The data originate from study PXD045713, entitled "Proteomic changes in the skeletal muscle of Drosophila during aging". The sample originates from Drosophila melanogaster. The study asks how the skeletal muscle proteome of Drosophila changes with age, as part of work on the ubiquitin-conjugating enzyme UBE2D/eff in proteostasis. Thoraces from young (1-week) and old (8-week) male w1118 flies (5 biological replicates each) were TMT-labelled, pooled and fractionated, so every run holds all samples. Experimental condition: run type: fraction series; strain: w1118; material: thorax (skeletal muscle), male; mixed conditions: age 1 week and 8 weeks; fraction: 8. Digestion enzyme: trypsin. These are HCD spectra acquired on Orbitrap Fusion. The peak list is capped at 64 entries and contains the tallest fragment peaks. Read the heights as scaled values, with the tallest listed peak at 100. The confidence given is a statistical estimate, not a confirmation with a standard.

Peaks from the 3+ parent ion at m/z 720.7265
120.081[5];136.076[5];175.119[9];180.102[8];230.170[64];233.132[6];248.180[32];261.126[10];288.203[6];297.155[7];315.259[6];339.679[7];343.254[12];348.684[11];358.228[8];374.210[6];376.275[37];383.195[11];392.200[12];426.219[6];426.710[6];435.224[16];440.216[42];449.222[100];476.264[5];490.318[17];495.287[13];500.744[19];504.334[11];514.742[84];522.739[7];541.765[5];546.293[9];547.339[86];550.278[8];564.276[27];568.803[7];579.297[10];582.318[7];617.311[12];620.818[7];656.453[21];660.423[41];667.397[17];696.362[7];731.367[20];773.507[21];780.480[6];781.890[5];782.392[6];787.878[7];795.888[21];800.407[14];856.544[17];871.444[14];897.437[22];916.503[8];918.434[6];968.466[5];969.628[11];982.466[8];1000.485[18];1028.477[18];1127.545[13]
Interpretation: [TMT6plex]-QHSNSNMVIM[Oxidation]LIGNK[TMT6plex]
Est. probability: 0.99
Next best: none in contention
Modified residues: a TMT 6/10/11-plex tag on the N-terminus, oxidation on M10 and a TMT 6/10/11-plex tag on K15
Molecular formula: C86[13C]8H160N24[15N]2O27S2
Calculated monoisotopic mass: 2159.1597 Da
Mass error: -0.9 ppm
Protein match: Ras-related protein Rab-2 (Rab2, O18333)
Residues: 106-120
Peaks accounted for: cleaved tag = 230.170, int IM[Oxidation]-CO = 233.132, int IM[Oxidation] = 261.126, b4-H2O++ = 339.679, b4++ = 348.684, b1 = 358.228, int IM[Oxidation]L = 374.210, y1 = 376.275, b5-H2O++ = 383.195, b5++ = 392.200, b6-H2O++ = 440.216, b6++ = 449.222, y2 = 490.318, b2 = 495.287, b7++ = 514.742, y3 = 547.339, b8++ = 564.276, b3 = 582.318, b9++ = 620.818, y4 = 660.423, b4 = 696.362, y5 = 773.507, y6-CH4SO = 856.544, b6 = 897.437, y7-CH4SO = 969.628, a7 = 1000.485, b7 = 1028.477, b8 = 1127.545